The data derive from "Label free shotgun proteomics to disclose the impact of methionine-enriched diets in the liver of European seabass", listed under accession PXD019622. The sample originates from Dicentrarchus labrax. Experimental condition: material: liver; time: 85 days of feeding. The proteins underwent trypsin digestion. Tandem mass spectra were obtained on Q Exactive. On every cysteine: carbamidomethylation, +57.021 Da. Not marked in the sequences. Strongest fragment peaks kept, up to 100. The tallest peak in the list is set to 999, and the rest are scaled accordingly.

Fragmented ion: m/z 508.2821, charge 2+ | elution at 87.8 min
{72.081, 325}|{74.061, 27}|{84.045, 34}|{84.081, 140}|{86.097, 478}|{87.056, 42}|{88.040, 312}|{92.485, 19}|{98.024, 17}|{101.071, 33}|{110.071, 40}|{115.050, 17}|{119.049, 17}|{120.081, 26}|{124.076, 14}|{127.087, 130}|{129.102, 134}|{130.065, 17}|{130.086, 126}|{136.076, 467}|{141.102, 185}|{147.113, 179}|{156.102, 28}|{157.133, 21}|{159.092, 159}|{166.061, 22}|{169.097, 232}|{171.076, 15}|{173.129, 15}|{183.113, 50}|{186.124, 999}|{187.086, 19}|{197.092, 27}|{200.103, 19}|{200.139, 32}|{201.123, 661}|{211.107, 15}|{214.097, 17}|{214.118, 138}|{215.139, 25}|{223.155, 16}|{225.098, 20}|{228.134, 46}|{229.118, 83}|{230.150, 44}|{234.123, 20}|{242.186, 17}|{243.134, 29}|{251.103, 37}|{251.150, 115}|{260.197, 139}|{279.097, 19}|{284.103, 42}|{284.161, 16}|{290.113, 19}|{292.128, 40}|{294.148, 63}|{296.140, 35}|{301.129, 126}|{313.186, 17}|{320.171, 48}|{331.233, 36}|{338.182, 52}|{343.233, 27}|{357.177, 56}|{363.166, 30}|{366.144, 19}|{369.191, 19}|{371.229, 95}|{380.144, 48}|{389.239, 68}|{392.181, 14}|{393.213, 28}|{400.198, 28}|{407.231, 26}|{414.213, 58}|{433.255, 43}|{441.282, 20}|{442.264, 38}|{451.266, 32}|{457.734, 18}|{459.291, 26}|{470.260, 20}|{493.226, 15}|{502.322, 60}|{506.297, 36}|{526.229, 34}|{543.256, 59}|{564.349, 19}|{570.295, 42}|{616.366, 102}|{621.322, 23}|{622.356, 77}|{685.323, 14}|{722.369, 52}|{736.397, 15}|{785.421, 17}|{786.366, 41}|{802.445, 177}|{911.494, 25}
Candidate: NVWNIELK, high
Formula: C47H74N12O13 | Calculated monoisotopic mass: 1014.5498 Da | Precursor mass error: -0.2 ppm | Share of listed intensity explained: 50% | Bond coverage: 6 of 7 | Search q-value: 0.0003 | Source protein: Glutathione S-transferase kappa (LOC127366841, A0A8C4DIA0) | Location: 30-37 | Taxon: Dicentrarchus labrax | Measured neutral mass: 1014.550 Da | Order not shown by the fragments: N1-V2
Peak labels:
72.081  Imm-V
84.045  Imm-E-H2O
84.081  Imm-K-NH3
86.097  Imm-L/I
87.056  a1
129.102  y1-H2O
130.086  y1-NH3
147.113  y1
159.092  Imm-W
186.124  a2
197.092  b2-NH3
200.139  internal NI-CO
214.118  b2
215.139  internal IE-CO
228.134  internal NI
242.186  y2-H2O
243.134  internal IE
260.197  y2
301.129  internal WN
357.177  internal NIE
371.229  y3-H2O
389.239  y3
393.213  y6-NH3(2+)
400.198  b3
414.213  internal WNI
470.260  internal NIEL
502.322  y4
543.256  internal WNIE
616.366  y5
785.421  y6-NH3
802.445  y6